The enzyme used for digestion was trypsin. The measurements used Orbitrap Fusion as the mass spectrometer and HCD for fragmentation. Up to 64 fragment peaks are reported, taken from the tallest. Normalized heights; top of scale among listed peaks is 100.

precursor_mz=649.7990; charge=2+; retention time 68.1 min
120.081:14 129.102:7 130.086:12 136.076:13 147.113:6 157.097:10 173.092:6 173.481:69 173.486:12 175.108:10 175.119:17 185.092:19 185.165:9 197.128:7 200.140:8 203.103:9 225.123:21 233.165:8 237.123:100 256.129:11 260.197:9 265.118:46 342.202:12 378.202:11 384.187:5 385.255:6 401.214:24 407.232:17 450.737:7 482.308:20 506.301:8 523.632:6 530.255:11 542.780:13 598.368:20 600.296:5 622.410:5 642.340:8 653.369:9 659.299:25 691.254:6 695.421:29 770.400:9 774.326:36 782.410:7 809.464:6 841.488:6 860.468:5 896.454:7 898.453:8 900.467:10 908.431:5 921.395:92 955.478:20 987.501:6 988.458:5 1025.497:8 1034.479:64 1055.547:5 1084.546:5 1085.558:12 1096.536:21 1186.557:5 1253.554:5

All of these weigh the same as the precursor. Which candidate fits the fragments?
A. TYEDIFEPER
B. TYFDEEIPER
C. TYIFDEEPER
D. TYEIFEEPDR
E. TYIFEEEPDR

Result: C, TYIFDEEPER. Matches among the b and y ions: 5 for A, 4 for B, 9 for C, 3 for D and 6 for E.

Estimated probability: 99%
Annotation: {"imm F": 120.081, "imm Y": 136.076, "y1": 175.119, "a2": 237.123, "b2": 265.118, "b3": 378.202, "y3-17": 384.187, "y3": 401.214, "y4": 530.255, "y5": 659.299, "y6": 774.326, "y7": 921.395, "y8": 1034.479}